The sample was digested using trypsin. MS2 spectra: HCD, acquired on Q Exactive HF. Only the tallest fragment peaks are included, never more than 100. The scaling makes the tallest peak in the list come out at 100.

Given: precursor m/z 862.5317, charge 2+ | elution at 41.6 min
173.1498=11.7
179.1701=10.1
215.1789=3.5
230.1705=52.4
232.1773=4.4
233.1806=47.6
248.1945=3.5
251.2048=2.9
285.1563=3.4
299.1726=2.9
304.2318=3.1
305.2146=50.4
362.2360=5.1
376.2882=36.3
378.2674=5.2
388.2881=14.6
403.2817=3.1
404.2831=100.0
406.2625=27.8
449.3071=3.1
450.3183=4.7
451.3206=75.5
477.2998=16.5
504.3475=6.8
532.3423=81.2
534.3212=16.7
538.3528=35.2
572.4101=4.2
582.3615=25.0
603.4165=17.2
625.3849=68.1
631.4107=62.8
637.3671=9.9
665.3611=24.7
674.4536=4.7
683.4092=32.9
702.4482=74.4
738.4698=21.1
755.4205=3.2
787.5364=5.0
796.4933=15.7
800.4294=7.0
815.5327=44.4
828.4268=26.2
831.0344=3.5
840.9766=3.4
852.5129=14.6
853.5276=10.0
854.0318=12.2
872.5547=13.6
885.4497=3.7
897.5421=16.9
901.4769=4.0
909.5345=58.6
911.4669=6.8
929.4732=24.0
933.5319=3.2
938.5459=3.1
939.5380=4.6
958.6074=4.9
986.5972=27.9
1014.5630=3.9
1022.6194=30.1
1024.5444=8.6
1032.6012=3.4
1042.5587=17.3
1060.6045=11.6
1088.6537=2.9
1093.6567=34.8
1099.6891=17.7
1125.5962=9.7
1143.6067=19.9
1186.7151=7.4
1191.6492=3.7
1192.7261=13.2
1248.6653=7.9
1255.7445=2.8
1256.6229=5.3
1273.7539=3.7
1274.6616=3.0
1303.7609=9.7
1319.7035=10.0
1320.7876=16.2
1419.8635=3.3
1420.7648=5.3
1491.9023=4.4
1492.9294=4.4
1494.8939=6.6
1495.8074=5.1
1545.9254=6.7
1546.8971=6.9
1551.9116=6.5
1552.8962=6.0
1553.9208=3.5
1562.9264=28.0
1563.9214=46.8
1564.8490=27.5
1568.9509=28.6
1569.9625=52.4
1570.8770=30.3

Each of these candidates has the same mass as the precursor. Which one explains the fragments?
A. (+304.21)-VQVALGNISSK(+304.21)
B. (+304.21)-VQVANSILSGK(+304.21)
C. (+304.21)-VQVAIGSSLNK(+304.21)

A

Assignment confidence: 99%
Peak identities: int. LGN 285.1563, int. QVA 299.1726, whole tag 305.2146, a1 376.2882, b1 404.2831, y1 451.3206, a2 504.3475, b2 532.3423, y2 538.3528, a3 603.4165, y3 625.3849, b3 631.4107, a4 674.4536, b4 702.4482, y4 738.4698, a5 787.5364, b5 815.5327, y5 852.5129, parent-H2O 2+ 853.5276, parent-H2O 2+ isotope 854.0318, b6 872.5547, y6 909.5345, a7 958.6074, b7 986.5972, y7 1022.6194, y8 1093.6567, b8 1099.6891, b9 1186.7151, y9 1192.7261, b10-H2O 1255.7445, b10 1273.7539, y10-NH3 1303.7609, y10 1320.7876